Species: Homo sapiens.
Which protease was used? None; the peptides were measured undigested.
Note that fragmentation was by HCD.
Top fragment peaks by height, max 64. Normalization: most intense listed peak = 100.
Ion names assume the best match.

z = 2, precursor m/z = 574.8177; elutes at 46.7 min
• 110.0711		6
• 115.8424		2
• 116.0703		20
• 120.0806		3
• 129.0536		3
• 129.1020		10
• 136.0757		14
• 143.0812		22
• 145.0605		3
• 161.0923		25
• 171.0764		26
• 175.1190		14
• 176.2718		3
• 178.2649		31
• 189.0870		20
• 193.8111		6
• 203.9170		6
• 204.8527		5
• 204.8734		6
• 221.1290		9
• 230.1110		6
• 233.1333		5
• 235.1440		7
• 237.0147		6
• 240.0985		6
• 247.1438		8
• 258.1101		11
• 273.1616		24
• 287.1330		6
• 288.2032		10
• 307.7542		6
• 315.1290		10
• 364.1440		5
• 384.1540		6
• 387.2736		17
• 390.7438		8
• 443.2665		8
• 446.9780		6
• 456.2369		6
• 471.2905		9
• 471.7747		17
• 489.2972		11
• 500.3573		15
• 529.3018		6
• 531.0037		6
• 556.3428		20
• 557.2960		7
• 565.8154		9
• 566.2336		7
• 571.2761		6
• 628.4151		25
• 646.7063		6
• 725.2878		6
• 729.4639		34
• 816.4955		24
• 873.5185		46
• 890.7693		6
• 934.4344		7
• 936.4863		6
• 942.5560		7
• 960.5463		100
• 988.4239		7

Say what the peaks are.
y(9) = 960.55, y(8) = 873.52, y(6) = 729.46, b(2)-H2O = 171.08, a(2) = 161.09, y(5) = 628.42, y(7) = 816.50, b(2) = 189.09, y(9)-H2O 2+ = 471.77, y(3) = 387.27, y(4) = 500.36, y(1) = 175.12, b(3)-H2O = 258.11, y(2) = 288.20, b(4)-H2O = 315.13, precursor-H2O 2+ = 565.82, internal-SG = 145.06

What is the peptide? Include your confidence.
1) STSGSTQLVLR (confident)

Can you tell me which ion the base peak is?
That's y(9) at m/z 960.5463, in other words the last 9 residues (SGSTQLVLR), charge 1+.